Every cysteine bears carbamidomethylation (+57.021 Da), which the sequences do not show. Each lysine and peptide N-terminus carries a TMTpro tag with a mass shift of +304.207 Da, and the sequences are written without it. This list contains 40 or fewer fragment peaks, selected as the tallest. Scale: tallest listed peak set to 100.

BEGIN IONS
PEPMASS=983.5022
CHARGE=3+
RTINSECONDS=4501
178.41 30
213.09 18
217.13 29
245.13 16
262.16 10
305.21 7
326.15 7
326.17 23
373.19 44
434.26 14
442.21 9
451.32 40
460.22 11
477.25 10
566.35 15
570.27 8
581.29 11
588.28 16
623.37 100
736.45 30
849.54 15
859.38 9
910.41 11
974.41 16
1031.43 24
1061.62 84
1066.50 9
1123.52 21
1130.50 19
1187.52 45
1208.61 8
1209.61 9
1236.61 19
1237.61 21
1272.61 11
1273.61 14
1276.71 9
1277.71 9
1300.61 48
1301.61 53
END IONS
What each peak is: 213.09 = internal PD, 217.13 = internal PF-CO, 245.13 = internal PF, 305.21 = intact tag, 326.17 = internal PDL, 373.19 = internal PFQ, 434.26 = b1, 451.32 = y1, 460.22 = internal PFQS, 566.35 = y2, 581.29 = b2, 588.28 = internal PFQSQ, 623.37 = y3, 736.45 = y4, 849.54 = y5, 859.38 = b4, 910.41 = b5-CH4SO, 974.41 = b5, 1031.43 = b6, 1061.62 = y7, 1066.50 = b7-CH4SO, 1123.52 = b8-CH4SO, 1130.50 = b7, 1187.52 = b8, 1236.61 = b9-CH4SO, 1237.61 = b9-CH4SO+i, 1272.61 = a9, 1273.61 = a9+i, 1276.71 = y9, 1277.71 = y9+i, 1300.61 = b9, 1301.61 = b9+i
Top candidate: EM(ox)YDDGVGLPFQSQPDLIGDK
Confidence: 0.99
Explained intensity: 90% | Backbone bonds with an ion: 15 of 20 | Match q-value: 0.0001 | Protein match: Protein O-GlcNAcase (OGA, O60502) | Species: Homo sapiens | Observed mass: 2947.485 Da

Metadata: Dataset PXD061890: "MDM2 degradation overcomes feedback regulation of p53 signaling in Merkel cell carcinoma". Origin (species): Homo sapiens. Enzyme: trypsin. Tandem mass spectra were obtained on Orbitrap Fusion Lumos by means of HCD fragmentation.